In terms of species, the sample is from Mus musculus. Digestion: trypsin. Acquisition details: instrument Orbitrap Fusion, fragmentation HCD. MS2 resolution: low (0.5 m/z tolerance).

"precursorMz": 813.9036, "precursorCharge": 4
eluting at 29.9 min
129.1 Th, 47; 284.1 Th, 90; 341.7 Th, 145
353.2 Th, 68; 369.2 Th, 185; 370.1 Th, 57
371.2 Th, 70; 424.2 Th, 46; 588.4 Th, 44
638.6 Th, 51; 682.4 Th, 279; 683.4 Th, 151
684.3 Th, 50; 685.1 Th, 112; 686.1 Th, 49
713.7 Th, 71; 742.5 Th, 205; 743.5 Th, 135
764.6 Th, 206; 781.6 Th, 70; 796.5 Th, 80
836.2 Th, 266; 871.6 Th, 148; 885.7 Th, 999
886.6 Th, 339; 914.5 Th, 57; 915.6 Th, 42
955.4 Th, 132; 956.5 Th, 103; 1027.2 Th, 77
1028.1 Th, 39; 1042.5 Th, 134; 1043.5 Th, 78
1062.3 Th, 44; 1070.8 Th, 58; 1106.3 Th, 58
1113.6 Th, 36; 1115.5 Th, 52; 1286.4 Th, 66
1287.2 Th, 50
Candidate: GSAEGPPKRPGGPSPLNAVPGESASGSEPSEPPR (prob. 0.90)
Elemental formula: C137H218N42O50 | Calculated monoisotopic mass: 3251.5807 Da | Precursor mass error: +1.4 ppm | Backbone bonds with an ion: 9 of 33 | Protein's organism: Mus musculus | Neutral mass: 3251.585 Da | Order not fixed by the main ion series: G1-S14, P15-A18, P20-E22, G26-E28, P29-E31, P32-R34
Peak assignments:
ion	m/z
y6(2+)	341.7
y3	369.2
y3 13C	370.1
b14(2+)	638.6
y6	682.4
y6 13C	683.4
b22(3+)	685.1
y15(2+)	742.5
b18(2+)	836.2
b19(2+)	885.7
y9	955.4
y9 13C	956.5
y10	1042.5
y10 13C	1043.5
b23(2+)	1070.8
b24(2+)	1106.3
y11	1113.6
b28(2+)	1286.4